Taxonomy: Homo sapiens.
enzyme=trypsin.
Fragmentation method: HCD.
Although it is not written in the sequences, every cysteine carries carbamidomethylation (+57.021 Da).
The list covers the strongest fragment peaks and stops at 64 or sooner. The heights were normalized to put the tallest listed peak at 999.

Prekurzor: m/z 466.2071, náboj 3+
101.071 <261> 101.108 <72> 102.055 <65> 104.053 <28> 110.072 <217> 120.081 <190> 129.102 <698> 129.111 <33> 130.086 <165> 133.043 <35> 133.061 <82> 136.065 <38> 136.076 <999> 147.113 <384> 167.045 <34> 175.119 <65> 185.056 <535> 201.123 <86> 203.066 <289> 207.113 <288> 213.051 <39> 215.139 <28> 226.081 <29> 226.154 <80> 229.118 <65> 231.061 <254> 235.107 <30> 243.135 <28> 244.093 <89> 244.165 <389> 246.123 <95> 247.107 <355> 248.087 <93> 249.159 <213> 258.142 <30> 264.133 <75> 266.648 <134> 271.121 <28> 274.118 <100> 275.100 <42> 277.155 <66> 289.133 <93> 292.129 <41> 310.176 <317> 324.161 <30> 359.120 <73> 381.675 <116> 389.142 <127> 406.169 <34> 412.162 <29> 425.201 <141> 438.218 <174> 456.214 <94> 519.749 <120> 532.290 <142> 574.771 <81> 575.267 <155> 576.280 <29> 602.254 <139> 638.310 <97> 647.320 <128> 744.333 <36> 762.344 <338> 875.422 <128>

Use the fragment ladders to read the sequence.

Neutral precursor mass: 1395.599 Da, from m/z 466.2071 at charge 3+.

y ions: C-terminus first, starting mass water plus a proton (19.018):
y1 147.113: +128.095 = K
y2 244.165: +97.052 = P
y4 532.290: +288.125 = maybe C(+57.02) + K; order not shown
y5 647.320: +115.030 = D
y6 762.344: +115.024 = D
y7 875.422: +113.078 = L/I
From the last y ion to the whole peptide (MH+): 521.18 = a gap (residues unknown)

The b ions, taken from the N-terminus, build up from a proton (1.007):
b2 231.061: +230.054 = possibly D + D
b3 359.120: +128.059 = Q

Across the two ladders, b 359.120 to the complement of y 875.422: 163.07 = Y

What the steps support is [230.054]QYLDD[288.125]PK; they leave the rest open. Each L may be isoleucine.

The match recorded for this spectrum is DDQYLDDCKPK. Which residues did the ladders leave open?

230.054: DD, 230.054 by calculation
288.125: C(+57.02)K, 288.126 by calculation
Whole peptide: calculated 1395.598 Da, measured 1395.599.

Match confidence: confident, 99%
Marked peaks: {"147.113": "y1 +K", "244.165": "y2 +P", "532.290": "y4 +CK", "266.648": "y4(2+)", "647.320": "y5 +D", "324.161": "y5(2+)", "762.344": "y6 +D", "381.675": "y6(2+)", "875.422": "y7 +L", "438.218": "y7(2+)", "519.749": "y8(2+) +Y", "231.061": "b2 +DD", "359.120": "b3 +Q", "129.102": "y1-H2O", "130.086": "y1-NH3", "226.154": "y2-H2O", "744.333": "y6-H2O", "574.771": "y9-H2O(2+)", "575.267": "y9-NH3(2+)", "213.051": "b2-H2O", "203.066": "a2", "201.123": "internal-LD-CO", "229.118": "internal-LD", "244.093": "internal-DQ", "249.159": "internal-YL-CO", "264.133": "internal-QY-CO", "277.155": "internal-YL", "289.133": "internal-CK", "292.129": "internal-QY", "101.071": "imm Q", "101.108": "imm K", "133.043": "imm C(cam)", "136.076": "imm Y"}